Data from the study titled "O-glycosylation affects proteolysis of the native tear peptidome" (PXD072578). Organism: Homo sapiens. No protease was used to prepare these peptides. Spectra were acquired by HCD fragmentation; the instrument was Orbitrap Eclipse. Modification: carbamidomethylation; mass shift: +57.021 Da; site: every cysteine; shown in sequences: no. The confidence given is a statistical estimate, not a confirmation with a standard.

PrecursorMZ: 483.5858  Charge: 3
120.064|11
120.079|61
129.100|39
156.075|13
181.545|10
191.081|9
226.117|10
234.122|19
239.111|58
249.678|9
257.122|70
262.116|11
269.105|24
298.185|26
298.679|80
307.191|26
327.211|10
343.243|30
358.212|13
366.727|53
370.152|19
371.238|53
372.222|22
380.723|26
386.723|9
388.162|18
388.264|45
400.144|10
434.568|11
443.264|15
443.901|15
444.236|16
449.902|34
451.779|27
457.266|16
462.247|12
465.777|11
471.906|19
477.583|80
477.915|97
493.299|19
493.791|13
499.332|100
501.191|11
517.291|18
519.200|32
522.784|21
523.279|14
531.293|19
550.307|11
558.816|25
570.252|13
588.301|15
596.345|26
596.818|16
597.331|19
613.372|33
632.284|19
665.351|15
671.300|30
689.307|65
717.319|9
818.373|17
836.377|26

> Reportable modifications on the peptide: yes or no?
No reportable modification.

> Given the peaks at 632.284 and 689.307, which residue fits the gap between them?
gap=57.023; residue=glycine (G); residue mass=57.021

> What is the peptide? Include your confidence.
RTLKNFGLMMHT
Est. probability: 0.99

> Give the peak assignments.
499.332: b4, 477.915: precursor-NH3(3+), 298.679: b5-NH3(2+), 477.583: precursor-H2O(3+), 257.122: y2, 689.307: y6, 120.079: imm. F, 239.111: y2-H2O, 371.238: b3, 613.372: b5, 519.200: y4, 343.243: a3, 671.300: y6-H2O, 298.185: b5-H2O(2+), 836.377: y7, 307.191: b5(2+), 380.723: b6(2+), 596.345: b5-NH3, 269.105: internal MH, 522.784: b9-NH3(2+), 531.293: b9(2+), 234.122: internal NF-CO, 370.152: y3-H2O, 632.284: y5, 388.162: y3, 818.373: y7-H2O, 596.818: b10(2+), 457.266: b8-NH3(2+), 588.301: b10-NH3(2+), 665.351: b11(2+), 262.116: internal NF, 501.191: y4-H2O, 465.777: b8(2+), 120.064: y1, 400.144: internal MMH

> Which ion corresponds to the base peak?
The peak at m/z 499.332 belongs to b4, i.e. the first 4 residues (RTLK), charge 1+.

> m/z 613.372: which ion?
The ion b5 gives the peak at m/z 613.372; it corresponds to the first 5 residues (RTLKN), charge 1+.

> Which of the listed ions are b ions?
b3, b4, b5, b6, b8, b9, b10 and b11.